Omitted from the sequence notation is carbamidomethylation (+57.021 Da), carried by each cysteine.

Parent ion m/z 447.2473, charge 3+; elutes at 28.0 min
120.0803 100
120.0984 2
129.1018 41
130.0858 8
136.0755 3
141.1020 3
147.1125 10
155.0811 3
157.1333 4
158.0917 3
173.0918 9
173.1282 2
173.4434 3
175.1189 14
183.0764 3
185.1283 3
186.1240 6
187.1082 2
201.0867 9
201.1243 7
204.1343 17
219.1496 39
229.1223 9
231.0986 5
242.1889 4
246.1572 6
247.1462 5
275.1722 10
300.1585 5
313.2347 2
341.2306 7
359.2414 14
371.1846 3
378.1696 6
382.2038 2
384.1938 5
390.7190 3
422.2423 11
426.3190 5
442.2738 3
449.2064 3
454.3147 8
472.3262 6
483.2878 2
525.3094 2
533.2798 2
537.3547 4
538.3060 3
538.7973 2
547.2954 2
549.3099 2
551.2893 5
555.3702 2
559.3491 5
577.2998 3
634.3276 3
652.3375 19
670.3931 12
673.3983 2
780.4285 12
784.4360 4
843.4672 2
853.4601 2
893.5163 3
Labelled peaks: 147.11 y1 | 204.13 y2 | 275.17 y3 | 422.24 y4 | 551.29 y5 | 652.34 y6 | 780.43 y7 | 390.72 y7++ | 893.52 y8 | 547.30 y10++ | 247.15 b2 | 533.28 b9++ | 129.10 y1-H2O | 130.09 y1-NH3 | 186.12 y2-H2O | 187.11 y2-NH3 | 634.33 y6-H2O | 382.20 y7-NH3++ | 538.31 y10-H2O++ | 538.80 y10-NH3++ | 670.39 b6-H2O | 219.15 a2 | 157.13 AL-CO internal | 173.09 EA-CO internal | 183.08 EA-H2O internal | 185.13 AL internal | 201.09 EA internal | 231.10 TE internal | 242.19 LK internal | 300.16 VEA internal | 378.17 TEF internal | 449.21 TEFA internal | 120.08 imm(F)
Best candidate: FVEALKTEFAGK
Reliability: almost certain, 99%
Mods: none; Monoisotopic mass: 1338.7184 Da; Error: +1.3 ppm; Share of listed intensity explained: 73%; Cleavages seen: 9 of 11; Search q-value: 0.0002; Protein's organism: Mus musculus; Neutral mass: 1338.720 Da; Stretches of unproven order: F1-V2, E3-A4

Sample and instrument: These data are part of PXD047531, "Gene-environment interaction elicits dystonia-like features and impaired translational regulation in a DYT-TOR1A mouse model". Species sampled: Mus musculus. Tissue lysed in RIPA buffer, acetone precipitated, reduced and alkylated, separated by SDS-PAGE, each lane cut into 15 slices and digested in-gel with trypsin; nanoLC-MS/MS on Orbitrap Fusion, 30 min C18 gradient, HCD, data-dependent label-free acquisition. Sample conditions: material: cerebral cortex; treatment: naive (no nerve injury); fraction: 5. The proteins had been digested by trypsin. MS2 spectra: HCD, acquired on Orbitrap Fusion.